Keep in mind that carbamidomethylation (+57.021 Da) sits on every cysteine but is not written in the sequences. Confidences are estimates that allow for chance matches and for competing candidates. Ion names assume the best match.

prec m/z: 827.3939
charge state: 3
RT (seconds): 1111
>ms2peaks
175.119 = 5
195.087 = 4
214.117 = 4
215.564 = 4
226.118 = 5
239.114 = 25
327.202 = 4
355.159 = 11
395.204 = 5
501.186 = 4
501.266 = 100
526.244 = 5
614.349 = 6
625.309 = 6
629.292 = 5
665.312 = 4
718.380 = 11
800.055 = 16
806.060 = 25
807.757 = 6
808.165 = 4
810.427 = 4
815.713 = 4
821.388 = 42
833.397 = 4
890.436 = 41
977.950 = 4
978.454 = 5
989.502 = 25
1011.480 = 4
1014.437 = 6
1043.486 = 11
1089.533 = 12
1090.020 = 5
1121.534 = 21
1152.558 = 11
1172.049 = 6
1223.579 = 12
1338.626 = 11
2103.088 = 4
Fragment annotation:
y1+ +R: 175.12
y6+: 718.38
y7+ +D: 833.40
y8+ +G: 890.44
y9+ +V: 989.50
y10+ +Y: 1152.56
y11+ +A: 1223.58
y12+ +D: 1338.63
y18++: 977.95
y19++ +M: 1043.49
y21++ +GV: 1121.53
y22++ +T: 1172.05
b2+ +HT: 239.11
b4+ +GV: 395.20
b5+ +M: 526.24
b6+ +V: 625.31
b10+: 1014.44
b12++ +KD: 629.29
y19-CH4SO++: 1011.48
y21-CH4SO++: 1089.53
prec-CH4SO+++: 806.06
prec-H2O+++: 821.39
y18++ 13C: 978.45
First choice: HTGVMVGM(+15.99)GQKDAYVGDEAQSKR, 99%
Chemical formula: C102H166N32O36S2 | Calculated mass: 2479.1584 Da | Matched intensity: 62% | Cleavages seen: 14 of 22 | Observed mass: 2479.160 Da

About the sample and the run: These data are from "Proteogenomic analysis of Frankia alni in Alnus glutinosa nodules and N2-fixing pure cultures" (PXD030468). Recorded for this sample: organism: Frankia alni; strain: ACN14a. Cleaved with trypsin. Measurements were performed with Q Exactive HF as the instrument.